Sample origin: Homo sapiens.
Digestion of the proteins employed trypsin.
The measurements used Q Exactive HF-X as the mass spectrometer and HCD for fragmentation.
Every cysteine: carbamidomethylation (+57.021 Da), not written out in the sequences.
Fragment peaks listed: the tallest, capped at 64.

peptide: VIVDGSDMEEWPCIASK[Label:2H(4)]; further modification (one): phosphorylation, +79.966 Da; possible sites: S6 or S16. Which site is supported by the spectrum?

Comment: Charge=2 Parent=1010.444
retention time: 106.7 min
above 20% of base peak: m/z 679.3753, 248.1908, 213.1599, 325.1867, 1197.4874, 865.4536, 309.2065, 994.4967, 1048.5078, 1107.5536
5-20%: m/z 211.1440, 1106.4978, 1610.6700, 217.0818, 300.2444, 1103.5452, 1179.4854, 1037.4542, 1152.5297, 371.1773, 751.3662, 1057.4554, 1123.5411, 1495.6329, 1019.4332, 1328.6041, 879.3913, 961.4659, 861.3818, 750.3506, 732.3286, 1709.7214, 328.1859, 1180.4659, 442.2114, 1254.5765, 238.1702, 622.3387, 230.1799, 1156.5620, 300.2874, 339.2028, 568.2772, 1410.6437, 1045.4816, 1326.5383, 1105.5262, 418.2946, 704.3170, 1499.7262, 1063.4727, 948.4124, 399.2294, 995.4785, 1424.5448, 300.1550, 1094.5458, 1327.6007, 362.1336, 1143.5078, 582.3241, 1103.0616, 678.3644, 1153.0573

A modification at S6 accounts for y3 at 309.2065, y6 at 679.3753 and y7 at 865.4536, whereas one at S16 does not. S6 bears the modification, and the peptide is VIVDGS[Phospho]DMEEWPCIASK[Label:2H(4)].

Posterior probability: 99%
Explained peaks: y6 (679.3753); b2 (213.1599); y7 (865.4536); y3 (309.2065); y8 (994.4967); y14-H3PO4 (1610.6700); internal-PCI (371.1773); b10-H3PO4 (1057.4554); y9 (1123.5411); internal-IVD (328.1859); internal-PCIA (442.2114); y10 (1254.5765); y2 (238.1702); y9-H2O (1105.5262); y5 (582.3241)